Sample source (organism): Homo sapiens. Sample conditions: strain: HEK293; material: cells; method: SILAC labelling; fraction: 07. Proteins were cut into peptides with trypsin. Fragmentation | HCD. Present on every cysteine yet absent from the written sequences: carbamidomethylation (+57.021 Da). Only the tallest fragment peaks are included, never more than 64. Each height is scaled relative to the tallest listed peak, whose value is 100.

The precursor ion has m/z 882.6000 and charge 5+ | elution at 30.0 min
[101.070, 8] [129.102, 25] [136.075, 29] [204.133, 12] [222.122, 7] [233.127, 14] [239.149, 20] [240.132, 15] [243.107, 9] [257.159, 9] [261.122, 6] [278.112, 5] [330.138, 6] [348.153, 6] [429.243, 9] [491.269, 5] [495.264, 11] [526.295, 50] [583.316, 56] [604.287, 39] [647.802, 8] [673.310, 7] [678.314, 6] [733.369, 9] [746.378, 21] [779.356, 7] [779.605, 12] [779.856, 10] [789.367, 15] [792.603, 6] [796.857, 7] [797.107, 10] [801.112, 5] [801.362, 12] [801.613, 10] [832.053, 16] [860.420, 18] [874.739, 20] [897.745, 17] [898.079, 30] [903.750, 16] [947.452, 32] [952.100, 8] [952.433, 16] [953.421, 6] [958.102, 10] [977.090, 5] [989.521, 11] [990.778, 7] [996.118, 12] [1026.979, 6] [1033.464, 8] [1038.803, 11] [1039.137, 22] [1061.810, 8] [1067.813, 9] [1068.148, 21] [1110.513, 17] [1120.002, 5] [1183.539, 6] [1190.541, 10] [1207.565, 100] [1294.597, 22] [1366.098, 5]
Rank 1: KQPHGGQQKPSYGSGYQSHQGQQQSYN[Deamidated]QSPYSNYGPPQGK, 0.20 or KQPHGGQQKPSYGSGYQSHQGQQQ[Deamidated]SYNQSPYSNYGPPQGK, 0.15 or KQPHGGQQKPSYGSGYQSHQGQQ[Deamidated]QSYNQSPYSNYGPPQGK, 0.15 or KQPHGGQQKPSYGSGYQSHQ[Deamidated]GQQQSYNQSPYSNYGPPQGK, 0.15
Interpreted peaks, taking the likeliest candidate:
- 101.070: immonium Q
- 129.102: y(1)-18
- 136.075: immonium Y
- 204.133: y(2)
- 233.127: internal PY-28
- 239.149: b(2)-18
- 240.132: b(2)-17
- 243.107: internal GGQ
- 257.159: b(2)
- 261.122: internal PY
- 278.112: internal NY
- 348.153: internal PSY
- 429.243: y(4)
- 491.269: b(4)
- 495.264: b(9)^2
- 526.295: y(5)
- 583.316: y(6)
- 604.287: y(11)^2
- 647.802: y(12)^2
- 733.369: b(7)
- 746.378: y(7)
- 789.367: b(22)^3
- 832.053: b(23)^3
- 860.420: y(8)
- 874.739: b(24)^3
- 903.750: b(25)^3
- 947.452: y(9)
- 958.102: b(26)^3
- 977.090: y(26)^3
- 989.521: b(9)
- 1026.979: b(19)^2
- 1039.137: b(28)^3
- 1068.148: b(29)^3
- 1110.513: y(10)
- 1183.539: b(22)^2
- 1190.541: y(11)-17
- 1207.565: y(11)
- 1294.597: y(12)